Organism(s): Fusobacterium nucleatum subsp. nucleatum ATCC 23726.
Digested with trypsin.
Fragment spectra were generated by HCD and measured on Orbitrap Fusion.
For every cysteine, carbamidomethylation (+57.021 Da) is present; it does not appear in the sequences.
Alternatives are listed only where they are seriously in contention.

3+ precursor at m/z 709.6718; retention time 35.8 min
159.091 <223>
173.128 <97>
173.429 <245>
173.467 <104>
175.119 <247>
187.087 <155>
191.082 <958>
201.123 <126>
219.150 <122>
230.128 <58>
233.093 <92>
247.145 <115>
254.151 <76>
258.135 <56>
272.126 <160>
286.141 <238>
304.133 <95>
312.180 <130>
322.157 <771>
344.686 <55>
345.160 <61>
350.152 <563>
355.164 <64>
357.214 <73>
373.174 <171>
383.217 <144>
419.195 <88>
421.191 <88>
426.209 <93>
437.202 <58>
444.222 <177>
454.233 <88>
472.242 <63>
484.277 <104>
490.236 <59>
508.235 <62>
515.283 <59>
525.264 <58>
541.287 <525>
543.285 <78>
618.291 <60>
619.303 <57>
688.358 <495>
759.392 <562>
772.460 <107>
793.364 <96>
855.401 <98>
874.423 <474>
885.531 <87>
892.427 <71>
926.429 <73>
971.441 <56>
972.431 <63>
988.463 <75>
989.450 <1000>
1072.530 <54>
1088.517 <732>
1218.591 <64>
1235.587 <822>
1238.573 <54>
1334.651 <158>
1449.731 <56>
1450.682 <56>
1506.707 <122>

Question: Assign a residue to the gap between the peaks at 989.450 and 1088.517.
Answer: A gap of 99.067 fits valine (V), residue mass 99.068.

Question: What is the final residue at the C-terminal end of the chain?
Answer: Arginine, R.

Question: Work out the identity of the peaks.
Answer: y9 = 989.450; y11 = 1235.587; a2 = 322.157; y10 = 1088.517; b2 = 350.152; y7 = 759.392; y5 = 541.287; y6 = 688.358; y8 = 874.423; y1 = 175.119; int(LGD) = 286.141; imm(W) = 159.091; int(SLGD) = 373.174; int(GDV) = 272.126; y12 = 1334.651; y3 = 383.217; y2 = 312.180; int(SL) = 201.123; int(VF-CO) = 219.150; y14 = 1506.707; int(VF) = 247.145; int(SL-CO) = 173.128; b7 = 793.364; b3 = 421.191; int(GDVF) = 419.195; b8 = 892.427; y9-NH3 = 972.431; int(WAS) = 345.160; y11 2+ = 618.291; y9-H2O = 971.441; y6 2+ = 344.686

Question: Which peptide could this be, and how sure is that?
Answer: YWASLGDVFVN(deam)DAFGTAHR (prob. 0.99)

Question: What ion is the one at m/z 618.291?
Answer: m/z 618.291 corresponds to y11 2+, i.e. the last 11 residues (FVNDAFGTAHR), charge 2+.